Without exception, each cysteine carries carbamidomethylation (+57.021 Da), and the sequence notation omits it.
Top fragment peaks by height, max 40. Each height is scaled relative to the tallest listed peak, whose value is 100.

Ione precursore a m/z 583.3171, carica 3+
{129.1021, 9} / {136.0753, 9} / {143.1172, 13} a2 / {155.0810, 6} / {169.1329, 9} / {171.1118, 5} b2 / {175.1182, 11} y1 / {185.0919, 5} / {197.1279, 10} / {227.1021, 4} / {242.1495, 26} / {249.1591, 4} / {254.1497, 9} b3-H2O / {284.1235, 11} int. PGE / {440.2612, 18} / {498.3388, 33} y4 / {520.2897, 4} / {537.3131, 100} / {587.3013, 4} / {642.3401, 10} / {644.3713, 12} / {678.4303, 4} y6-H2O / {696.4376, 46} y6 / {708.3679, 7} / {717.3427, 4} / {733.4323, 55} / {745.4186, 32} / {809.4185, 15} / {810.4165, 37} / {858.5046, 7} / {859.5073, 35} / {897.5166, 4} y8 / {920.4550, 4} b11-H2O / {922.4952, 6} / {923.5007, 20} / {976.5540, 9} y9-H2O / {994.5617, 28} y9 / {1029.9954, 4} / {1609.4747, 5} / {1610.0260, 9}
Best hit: AVTAAGPGEPSNPTPIIR - highly likely
Modified residues: none
Chemical formula: C76H126N22O25
Monoisotopic mass: 1746.9264 Da
Mass error: +1.7 ppm
Matched intensity: 28%
Backbone bonds with an ion: 6 of 17
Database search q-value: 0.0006
Probably mixed in: TEKEVEPSLPVPPAPR, charge 3, m/z 582.65; its peaks: y4 440.2612, y5 537.3131, b5 587.3013, y7 733.4323

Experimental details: The sample is from Schistosoma mansoni. Proteins were subjected to digestion with trypsin. Source instrument: Q Exactive HF.